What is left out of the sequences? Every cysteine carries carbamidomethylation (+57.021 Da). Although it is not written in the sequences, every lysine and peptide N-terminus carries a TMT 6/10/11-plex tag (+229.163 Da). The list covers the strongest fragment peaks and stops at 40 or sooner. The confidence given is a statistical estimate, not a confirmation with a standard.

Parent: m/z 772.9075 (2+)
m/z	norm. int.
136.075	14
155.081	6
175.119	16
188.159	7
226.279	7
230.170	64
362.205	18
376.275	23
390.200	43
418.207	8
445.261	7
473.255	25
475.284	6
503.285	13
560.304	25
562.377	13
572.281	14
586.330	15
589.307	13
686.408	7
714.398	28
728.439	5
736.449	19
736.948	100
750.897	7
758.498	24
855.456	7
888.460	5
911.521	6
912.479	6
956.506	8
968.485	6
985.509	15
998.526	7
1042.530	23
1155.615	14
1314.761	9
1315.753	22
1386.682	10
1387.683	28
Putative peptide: CLGPPTTPGPYR
Confidence: 99%
Modified residues: only the fixed ones; Chemical formula: C66[13C]4H110N17[15N]O19S; Error: -1.0 ppm; Explained intensity: 44%; Bonds covered: 7 of 11; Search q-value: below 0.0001; Precursor neutral mass: 1543.800 Da; Order not fixed by the main ion series: P5-T6, P8-Y11
Annotation: 175.119 = y1, 589.307 = y5, 888.460 = y8, 985.509 = y9, 1042.530 = y10, 1155.615 = y11, 390.200 = b1, 503.285 = b2, 560.304 = b3, 855.456 = b6, 956.506 = b7, 418.207 = y3-NH3, 572.281 = y5-NH3, 968.485 = y9-NH3, 362.205 = a1, 136.075 = Imm-Y, 230.170 = intact tag

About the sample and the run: The sample material stems from Homo sapiens. Recorded for this sample: strain: SaOS-2; material: osteosarcoma cells; tmt mix: MST4 overexpression and empty vector control, three replicates each. Digest: trypsin. MS instrument: Orbitrap Fusion | fragmentation: HCD.